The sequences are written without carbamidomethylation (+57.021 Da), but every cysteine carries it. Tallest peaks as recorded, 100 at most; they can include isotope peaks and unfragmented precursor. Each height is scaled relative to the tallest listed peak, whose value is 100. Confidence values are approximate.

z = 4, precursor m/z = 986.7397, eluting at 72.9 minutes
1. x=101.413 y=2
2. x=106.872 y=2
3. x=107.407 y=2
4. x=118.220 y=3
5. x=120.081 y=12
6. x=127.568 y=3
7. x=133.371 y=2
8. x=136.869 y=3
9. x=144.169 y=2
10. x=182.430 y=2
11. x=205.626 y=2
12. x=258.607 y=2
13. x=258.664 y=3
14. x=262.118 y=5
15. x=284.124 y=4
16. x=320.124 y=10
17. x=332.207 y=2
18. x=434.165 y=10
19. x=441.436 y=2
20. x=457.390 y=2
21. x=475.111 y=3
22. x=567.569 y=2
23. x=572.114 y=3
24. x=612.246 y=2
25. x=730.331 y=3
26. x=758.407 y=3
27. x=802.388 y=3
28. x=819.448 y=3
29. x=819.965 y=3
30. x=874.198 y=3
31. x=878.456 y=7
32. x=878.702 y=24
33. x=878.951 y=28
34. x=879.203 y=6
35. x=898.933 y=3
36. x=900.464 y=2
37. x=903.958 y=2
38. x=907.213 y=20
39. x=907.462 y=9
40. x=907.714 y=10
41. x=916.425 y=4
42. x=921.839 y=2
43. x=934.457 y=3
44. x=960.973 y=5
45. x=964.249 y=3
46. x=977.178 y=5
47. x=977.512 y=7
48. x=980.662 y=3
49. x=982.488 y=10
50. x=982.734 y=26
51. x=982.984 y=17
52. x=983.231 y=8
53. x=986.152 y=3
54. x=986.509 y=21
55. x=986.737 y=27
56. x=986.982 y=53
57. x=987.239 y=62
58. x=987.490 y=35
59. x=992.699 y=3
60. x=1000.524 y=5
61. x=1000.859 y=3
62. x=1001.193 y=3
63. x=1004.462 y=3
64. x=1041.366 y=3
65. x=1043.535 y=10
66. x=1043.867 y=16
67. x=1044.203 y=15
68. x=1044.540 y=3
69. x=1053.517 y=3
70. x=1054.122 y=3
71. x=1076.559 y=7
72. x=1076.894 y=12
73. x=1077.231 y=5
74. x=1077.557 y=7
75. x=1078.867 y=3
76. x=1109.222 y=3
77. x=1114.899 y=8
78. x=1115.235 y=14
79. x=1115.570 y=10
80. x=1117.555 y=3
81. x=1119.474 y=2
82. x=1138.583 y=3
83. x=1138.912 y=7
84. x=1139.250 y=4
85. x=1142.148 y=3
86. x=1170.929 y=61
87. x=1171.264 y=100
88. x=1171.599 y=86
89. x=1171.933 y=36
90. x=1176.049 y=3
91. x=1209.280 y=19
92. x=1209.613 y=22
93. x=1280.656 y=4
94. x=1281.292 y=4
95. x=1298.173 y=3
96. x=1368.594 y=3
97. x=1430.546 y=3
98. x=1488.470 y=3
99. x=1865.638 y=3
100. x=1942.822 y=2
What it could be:
1. DGFNPADVEAGLYGSHLYVWDWQRHEIVQTLSLK - 0.90
Chemical formula: C181H263N47O53 | Calculated mass: 3942.9329 Da | Precursor error: -0.8 ppm | Explained intensity: 68% | Bonds covered: 8 of 33 | From protein: Methanethiol oxidase (SELENBP1, Q13228) | Neutral mass: 3942.930 Da | Residues whose order the peaks leave open: D1-F3, A10-Y13, G14-K34
Interpreted peaks: 1171.26 y30+++ M+1; 1171.60 y30+++ M+2; 987.24 parent++++ M+2; 1170.93 y30+++; 986.98 parent++++ M+1; 1171.93 y30+++ M+3; 987.49 parent++++ M+3; 986.74 parent++++; 982.73 parent-NH3++++ M+1; 982.98 parent-NH3++++ M+2; 1043.87 y26+++ M+1; 1044.20 y26+++ M+2; 1115.24 y28+++ M+1; 1076.89 y27+++ M+1; 120.08 Imm-F; 1115.57 y28+++ M+2; 982.49 parent-NH3++++; 434.17 b4; 1043.54 y26+++; 320.12 b3; 1114.90 y28+++; 983.23 parent-NH3++++ M+3; 1138.91 y29+++ M+1; 1077.56 y27+++ M+3; 1076.56 y27+++; 1000.52 y25+++; 1077.23 y27+++ M+2; 1139.25 y29+++ M+2; 284.12 int PAD; 1000.86 y25+++ M+1; 1044.54 y26+++ M+3; 1138.58 y29+++; 1001.19 y25+++ M+2; 1298.17 y21++

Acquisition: The sample comes from Homo sapiens. Sample details: clinical group: histologically normal; time: adult; material: liver; extract: SDS-PAGE gel protein fractionation; method: gel fractionation, LTQ Orbitrap Velos; fraction: 15. The protease used was trypsin. Fragmentation type: HCD.